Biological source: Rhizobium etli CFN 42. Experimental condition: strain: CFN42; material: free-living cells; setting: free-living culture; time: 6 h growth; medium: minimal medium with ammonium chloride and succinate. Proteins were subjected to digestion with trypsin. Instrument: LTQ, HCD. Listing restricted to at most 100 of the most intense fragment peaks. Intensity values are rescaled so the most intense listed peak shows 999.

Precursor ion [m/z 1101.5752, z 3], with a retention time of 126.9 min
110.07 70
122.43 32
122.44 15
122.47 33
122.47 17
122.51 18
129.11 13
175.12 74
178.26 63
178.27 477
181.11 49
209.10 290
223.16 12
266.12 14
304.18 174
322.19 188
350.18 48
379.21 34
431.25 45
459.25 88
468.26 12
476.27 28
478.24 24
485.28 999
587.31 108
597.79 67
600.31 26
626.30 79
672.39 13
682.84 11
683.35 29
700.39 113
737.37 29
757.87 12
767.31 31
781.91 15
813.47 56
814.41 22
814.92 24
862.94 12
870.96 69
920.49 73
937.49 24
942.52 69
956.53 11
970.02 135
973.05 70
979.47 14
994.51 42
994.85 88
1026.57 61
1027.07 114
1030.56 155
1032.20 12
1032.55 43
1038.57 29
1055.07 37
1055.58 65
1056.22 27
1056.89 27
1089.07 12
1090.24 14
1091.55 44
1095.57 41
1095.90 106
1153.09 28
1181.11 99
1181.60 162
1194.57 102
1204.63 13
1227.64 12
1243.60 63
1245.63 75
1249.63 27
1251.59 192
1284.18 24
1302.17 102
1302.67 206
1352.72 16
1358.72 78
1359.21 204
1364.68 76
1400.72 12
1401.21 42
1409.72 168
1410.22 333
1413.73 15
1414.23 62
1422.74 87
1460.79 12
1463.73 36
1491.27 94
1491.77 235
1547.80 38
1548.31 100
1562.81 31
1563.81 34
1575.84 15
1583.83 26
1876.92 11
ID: HAIHQILEGEDDRLIVVIGPC[+57.0215]SIHDPAAAR
Certainty: very strong
Not ruled out: none in contention
Modified residues: carbamidomethylation on C21; Residues the ladder does not order: H1-A2, G9-D11, P20-C21, S22-I23, P26-A29
Labelled peaks:
imm H: 110.07
y1: 175.12
a2: 181.11
b2: 209.10
int. HQ: 266.12
b3-H2O: 304.18
b3: 322.19
int. IHQ: 379.21
a4: 431.25
b4: 459.25
y5-NH3: 468.26
y5: 485.28
b5: 587.31
y11^2: 597.79
y6: 600.31
y12^2: 626.30
a6: 672.39
y13^2: 682.84
b6: 700.39
y7: 737.37
b13^2: 757.87
y15^2: 781.91
b7: 813.47
b14^2: 814.41
b15^2: 870.96
b16^2: 920.49
y9: 937.49
b8: 942.52
b17^2: 970.02
y18^2: 973.05
y27^3: 994.51
y27^3 13C: 994.85
b18^2: 1026.57
b18^2 13C: 1027.07
y19^2: 1030.56
y28^3: 1032.20
b19^2: 1055.07
b19^2 13C: 1055.58
precursor-H2O^3: 1095.57
precursor-NH3^3: 1095.90
y22^2: 1181.11
y22^2 13C: 1181.60
y11: 1194.57
b11: 1243.60
y23^2: 1245.63
y12: 1251.59
y24^2: 1302.17
y24^2 13C: 1302.67
y25^2: 1358.72
y25^2 13C: 1359.21
y13: 1364.68
b25-H2O^2: 1400.72
b25-NH3^2: 1401.21
b25^2: 1409.72
b25^2 13C: 1410.22
y26-H2O^2: 1413.73
y26-NH3^2: 1414.23
y26^2: 1422.74
y14: 1463.73
y27^2: 1491.27
y27^2 13C: 1491.77
y28^2: 1547.80
y28^2 13C: 1548.31
y15: 1562.81
y15 13C: 1563.81